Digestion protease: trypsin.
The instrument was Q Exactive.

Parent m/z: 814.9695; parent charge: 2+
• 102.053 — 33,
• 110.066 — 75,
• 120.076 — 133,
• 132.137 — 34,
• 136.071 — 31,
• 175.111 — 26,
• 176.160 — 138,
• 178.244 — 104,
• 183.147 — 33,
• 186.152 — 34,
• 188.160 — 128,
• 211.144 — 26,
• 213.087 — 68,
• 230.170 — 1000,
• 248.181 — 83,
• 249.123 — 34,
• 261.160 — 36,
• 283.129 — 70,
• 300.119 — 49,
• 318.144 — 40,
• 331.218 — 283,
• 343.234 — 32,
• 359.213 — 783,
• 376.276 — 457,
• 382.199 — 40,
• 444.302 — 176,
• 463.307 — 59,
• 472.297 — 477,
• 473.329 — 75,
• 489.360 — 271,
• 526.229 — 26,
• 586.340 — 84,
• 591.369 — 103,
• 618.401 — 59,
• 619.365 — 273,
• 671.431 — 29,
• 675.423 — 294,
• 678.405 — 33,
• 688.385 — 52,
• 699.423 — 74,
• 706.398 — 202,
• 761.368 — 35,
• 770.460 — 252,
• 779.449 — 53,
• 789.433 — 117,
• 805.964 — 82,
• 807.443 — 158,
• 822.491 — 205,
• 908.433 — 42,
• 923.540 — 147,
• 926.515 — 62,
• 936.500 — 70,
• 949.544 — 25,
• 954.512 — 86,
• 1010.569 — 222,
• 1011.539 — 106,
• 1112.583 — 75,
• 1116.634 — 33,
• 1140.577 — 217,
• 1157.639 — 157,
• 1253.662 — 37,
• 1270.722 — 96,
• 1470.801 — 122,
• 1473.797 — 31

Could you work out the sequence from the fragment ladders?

Precursor m/z 814.9695 at 2+ works out to 1627.924 Da neutral mass.

Start at 19.018 (water plus a proton) and follow the y series from the C-terminus:
y1 376.276: +357.258 = K(+229.16)
y2 489.360: +113.084 = L/I
y3 618.401: +129.041 = E
y4 675.423: +57.022 = G
y5 822.491: +147.068 = F
y6 923.540: +101.049 = T
y7 1010.569: +87.029 = S
y8 1157.639: +147.070 = F
y9 1270.722: +113.083 = L/I
What remains between the final y ion and the whole peptide (MH+)? 358.21 = E with the terminal +229.16

b ions in order from the N-terminus, measured from a proton (1.007):
b1 359.213: +358.206 = E with the terminal +229.16
b2 472.297: +113.084 = L/I
b3 619.365: +147.068 = F
b4 706.398: +87.033 = S
b5 807.443: +101.045 = T
b6 954.512: +147.069 = F
b7 1011.539: +57.027 = G
b8 1140.577: +129.038 = E
b9 1253.662: +113.085 = L/I
Beyond the last b ion, up to the whole peptide (MH+, less water): 357.26 = K(+229.16)

Record: peptide [TMT6plex]-ELFSTFGELK[TMT6plex], matched; mass 1627.923 Da, calculated. Caveat: nothing in these steps tells L from I.

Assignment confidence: secure, 99%
What each peak is: y1 = 376.276 | y2 = 489.360 | y3 = 618.401 | y4 = 675.423 | y5 = 822.491 | y6 = 923.540 | y7 = 1010.569 | y8 = 1157.639 | y9 = 1270.722 | b1 = 359.213 | b2 = 472.297 | b3 = 619.365 | b4 = 706.398 | b5 = 807.443 | b6 = 954.512 | b7 = 1011.539 | b8 = 1140.577 | b9 = 1253.662 | b4-H2O = 688.385 | b5-H2O = 789.433 | b6-H2O = 936.500 | a1 = 331.218 | a2 = 444.302 | a3 = 591.369 | a4 = 678.405 | a5 = 779.449 | a6 = 926.515 | a8 = 1112.583 | parent-H2O^2 = 805.964 | int(TF) = 249.123 | int(LF) = 261.160 | whole tag = 230.170